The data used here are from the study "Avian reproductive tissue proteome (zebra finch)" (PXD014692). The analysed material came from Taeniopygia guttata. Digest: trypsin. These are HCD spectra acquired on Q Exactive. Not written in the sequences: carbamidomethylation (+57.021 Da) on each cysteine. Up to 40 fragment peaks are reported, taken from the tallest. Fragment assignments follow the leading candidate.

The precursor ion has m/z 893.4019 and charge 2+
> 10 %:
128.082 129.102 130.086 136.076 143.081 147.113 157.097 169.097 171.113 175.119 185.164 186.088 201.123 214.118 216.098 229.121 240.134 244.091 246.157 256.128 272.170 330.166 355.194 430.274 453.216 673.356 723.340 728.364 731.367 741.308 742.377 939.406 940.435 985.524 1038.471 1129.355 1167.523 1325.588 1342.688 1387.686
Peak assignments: 175.119 (y1); 939.406 (y8); 1038.471 (y9); 201.123 (a2); 1325.588 (y12); 330.166 (b3); 229.121 (b2); 723.340 (y6); 136.076 (immonium Y); 1167.523 (y10)
Call: IDTMSAEVTDSNPYSR
Match confidence: 99%
Mods: none | Molecular formula: C73H116N20O30S | Monoisotopic mass: 1784.7887 Da | Error: +0.3 ppm | Explained intensity: 29% | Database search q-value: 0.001 | Source protein: Ubiquitin-like modifier-activating enzyme 5 (UBA5, H0Z1Y9) | Residues: 35-50 | Organism: Taeniopygia guttata | Residues whose order the peaks leave open: I1-D2, S5-A6, T9-D10, S11-S15